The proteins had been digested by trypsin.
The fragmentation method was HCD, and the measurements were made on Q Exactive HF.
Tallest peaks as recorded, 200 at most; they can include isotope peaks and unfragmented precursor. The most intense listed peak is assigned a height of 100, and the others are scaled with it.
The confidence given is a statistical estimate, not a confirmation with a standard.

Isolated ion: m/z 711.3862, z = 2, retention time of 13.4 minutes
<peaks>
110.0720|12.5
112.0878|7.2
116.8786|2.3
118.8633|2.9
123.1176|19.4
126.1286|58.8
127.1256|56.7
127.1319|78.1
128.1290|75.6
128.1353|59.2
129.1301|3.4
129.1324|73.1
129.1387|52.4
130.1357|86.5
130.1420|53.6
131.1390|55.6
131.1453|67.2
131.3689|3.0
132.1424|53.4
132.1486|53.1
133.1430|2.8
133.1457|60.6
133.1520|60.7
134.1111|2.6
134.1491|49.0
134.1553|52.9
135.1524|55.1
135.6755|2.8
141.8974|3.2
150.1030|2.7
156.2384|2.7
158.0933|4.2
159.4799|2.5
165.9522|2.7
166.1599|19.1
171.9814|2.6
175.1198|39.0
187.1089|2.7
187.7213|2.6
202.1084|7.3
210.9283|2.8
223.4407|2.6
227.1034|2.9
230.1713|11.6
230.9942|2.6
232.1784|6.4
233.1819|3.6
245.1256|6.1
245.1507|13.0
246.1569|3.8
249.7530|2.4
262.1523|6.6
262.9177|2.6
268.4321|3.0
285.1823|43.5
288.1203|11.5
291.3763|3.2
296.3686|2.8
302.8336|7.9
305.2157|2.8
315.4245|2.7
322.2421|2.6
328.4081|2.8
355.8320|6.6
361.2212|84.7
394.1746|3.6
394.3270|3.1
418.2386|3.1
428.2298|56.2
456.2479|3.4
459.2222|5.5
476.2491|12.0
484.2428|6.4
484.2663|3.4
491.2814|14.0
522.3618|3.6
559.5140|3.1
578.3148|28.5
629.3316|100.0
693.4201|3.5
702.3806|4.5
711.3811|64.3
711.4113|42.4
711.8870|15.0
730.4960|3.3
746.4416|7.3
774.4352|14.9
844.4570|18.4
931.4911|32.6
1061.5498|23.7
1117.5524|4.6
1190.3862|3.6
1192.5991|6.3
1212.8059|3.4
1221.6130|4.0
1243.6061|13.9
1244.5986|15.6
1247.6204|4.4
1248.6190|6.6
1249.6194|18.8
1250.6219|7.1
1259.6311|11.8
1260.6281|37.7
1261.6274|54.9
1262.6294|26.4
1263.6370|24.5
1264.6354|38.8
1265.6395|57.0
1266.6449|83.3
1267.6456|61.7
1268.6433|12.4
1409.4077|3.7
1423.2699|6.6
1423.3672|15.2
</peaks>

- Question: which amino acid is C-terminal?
  Arginine [R].

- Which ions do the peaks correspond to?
  y1+ at 175.1198 | y2+ at 262.1523 | y3+ at 361.2212 | y4+ at 476.2491 | y8+ at 844.4570 | y9+ at 931.4911 | b2+ at 491.2814 | b3+ at 578.3148 | b5+ at 774.4352 | b8+ at 1061.5498 | y1-NH3+ at 158.0933 | y2-NH3+ at 245.1256 | y4-NH3+ at 459.2222 | a5+ at 746.4416 | precursor-H2O++ at 702.3806 | precursor++ at 711.3811 | int(TAD) at 288.1203 | int(PVTAD) at 484.2428 | R-NH3 immonium at 112.0878 | tag ion at 305.2157 | reporter ion at 126.1286 | reporter ion at 127.1256 | reporter ion at 127.1319 | reporter ion at 128.1290 | reporter ion at 128.1353 | reporter ion at 129.1301 | reporter ion at 129.1324 | reporter ion at 129.1387 | reporter ion at 130.1357 | reporter ion at 130.1420 | reporter ion at 131.1390 | reporter ion at 131.1453 | reporter ion at 132.1424 | reporter ion at 132.1486 | reporter ion at 133.1430 | reporter ion at 133.1457 | reporter ion at 133.1520 | reporter ion at 134.1491 | reporter ion at 134.1553 | reporter ion at 135.1524 | precursor++ 13C at 711.8870

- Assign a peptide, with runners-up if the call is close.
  {"[TMTpro]-GESPVTADVSR": "99%"}

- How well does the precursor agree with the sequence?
  The calculated m/z equals 711.3814; accordingly, the error equals +6.7 ppm.

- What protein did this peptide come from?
  Stromal interaction molecule 2 (Stim2, P83093), residues 638 to 648.

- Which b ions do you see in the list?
  b2, b3, b5 and b8.